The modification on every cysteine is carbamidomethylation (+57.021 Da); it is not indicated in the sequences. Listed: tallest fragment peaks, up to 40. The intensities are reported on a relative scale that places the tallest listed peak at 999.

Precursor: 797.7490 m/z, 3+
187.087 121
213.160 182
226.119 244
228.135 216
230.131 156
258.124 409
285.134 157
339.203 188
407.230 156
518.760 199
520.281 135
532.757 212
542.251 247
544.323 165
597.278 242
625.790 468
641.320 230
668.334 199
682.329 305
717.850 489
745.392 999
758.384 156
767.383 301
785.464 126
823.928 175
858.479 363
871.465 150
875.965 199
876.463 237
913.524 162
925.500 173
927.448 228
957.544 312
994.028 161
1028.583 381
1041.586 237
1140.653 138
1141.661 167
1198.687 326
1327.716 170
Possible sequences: {"AWFHVSAAGHEGLAVLPQLMEK": 0.99}
Mods: none; Error: +1.9 ppm; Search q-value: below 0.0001; Protein match: Branched-chain alpha-keto acid dehydrogenase (GPY51_15780, A0A6L9JUI7); Neutral mass: 2390.225 Da
Peak assignments:
187.087 121 unknown
213.160 182 VL internal
226.119 244 PQ internal
228.135 216 unknown
230.131 156 a2
258.124 409 b2
285.134 157 FH internal
339.203 188 LPQ internal
407.230 156 unknown
518.760 199 unknown
520.281 135 y4
532.757 212 b10^2
542.251 247 b4
544.323 165 unknown
597.278 242 b11^2
625.790 468 b12^2
641.320 230 b5
668.334 199 unknown
682.329 305 b13^2
717.850 489 b14^2
745.392 999 y6
758.384 156 b15-18^2
767.383 301 b15^2
785.464 126 unknown
823.928 175 b16^2
858.479 363 y7
871.465 150 unknown
875.965 199 y17^2
876.463 237 y17^2 iso1
913.524 162 unknown
925.500 173 y18^2
927.448 228 b9
957.544 312 y8
994.028 161 y19^2
1028.583 381 y9
1041.586 237 unknown
1140.653 138 unknown
1141.661 167 y10
1198.687 326 y11
1327.716 170 unknown

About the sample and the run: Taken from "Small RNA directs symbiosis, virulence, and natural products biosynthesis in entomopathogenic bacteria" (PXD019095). Species sampled: Photorhabdus laumondii. Cell pellets lysed in deoxycholate buffer, reduced with TCEP, alkylated with chloroacetamide, trypsin digested, desalted on C18 spin columns; nanoLC C18 30 min gradient on Q Exactive Plus, label-free quantification. Proteins were proteolysed with trypsin.